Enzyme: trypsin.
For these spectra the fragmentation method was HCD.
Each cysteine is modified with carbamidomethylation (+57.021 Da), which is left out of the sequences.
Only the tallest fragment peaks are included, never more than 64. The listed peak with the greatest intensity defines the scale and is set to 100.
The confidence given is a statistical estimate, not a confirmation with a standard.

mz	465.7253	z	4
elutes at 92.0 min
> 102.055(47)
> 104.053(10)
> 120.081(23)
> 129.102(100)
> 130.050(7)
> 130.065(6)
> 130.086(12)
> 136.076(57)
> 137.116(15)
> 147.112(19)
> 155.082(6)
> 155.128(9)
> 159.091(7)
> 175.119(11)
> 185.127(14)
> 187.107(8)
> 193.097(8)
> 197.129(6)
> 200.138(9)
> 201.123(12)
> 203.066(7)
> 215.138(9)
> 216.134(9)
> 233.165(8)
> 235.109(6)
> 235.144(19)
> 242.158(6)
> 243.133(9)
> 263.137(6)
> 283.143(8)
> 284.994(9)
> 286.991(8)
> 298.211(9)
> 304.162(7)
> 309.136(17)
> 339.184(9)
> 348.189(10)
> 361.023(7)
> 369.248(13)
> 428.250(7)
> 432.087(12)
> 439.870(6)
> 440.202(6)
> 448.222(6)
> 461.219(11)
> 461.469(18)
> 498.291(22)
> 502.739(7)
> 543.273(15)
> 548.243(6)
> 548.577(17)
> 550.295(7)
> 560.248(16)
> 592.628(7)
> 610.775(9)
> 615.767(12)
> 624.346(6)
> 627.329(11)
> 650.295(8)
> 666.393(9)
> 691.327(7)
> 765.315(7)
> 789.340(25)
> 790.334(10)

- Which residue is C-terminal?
  The residue is lysine (K).

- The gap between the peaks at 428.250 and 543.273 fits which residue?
  Observed 115.023, residue mass 115.027, matched to aspartate (D).

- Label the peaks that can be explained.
  * 147.112 = y1
* 448.222 = y3
* 789.340 = y6
* 502.739 = y8^2+
* 560.248 = y9^2+
* 610.775 = y10^2+
* 439.870 = y11^3+
* 200.138 = b2
* 428.250 = b4
* 543.273 = b5
* 129.102 = y1-H2O
* 130.086 = y1-NH3
* 650.295 = y11-H2O^2+
* 765.315 = y13-H2O^2+
* 263.137 = b5-H2O^2+
* 461.219 = precursor-H2O^4+
* 461.469 = precursor-NH3^4+
* 102.055 = Imm-E
* 159.091 = Imm-W
* 440.202 = y11^3+ 13C

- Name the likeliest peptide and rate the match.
  1. AKIDDPTDSKPEDWDK - 0.99

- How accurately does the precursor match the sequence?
  Error +7.3 ppm vs. calculated m/z 465.7219.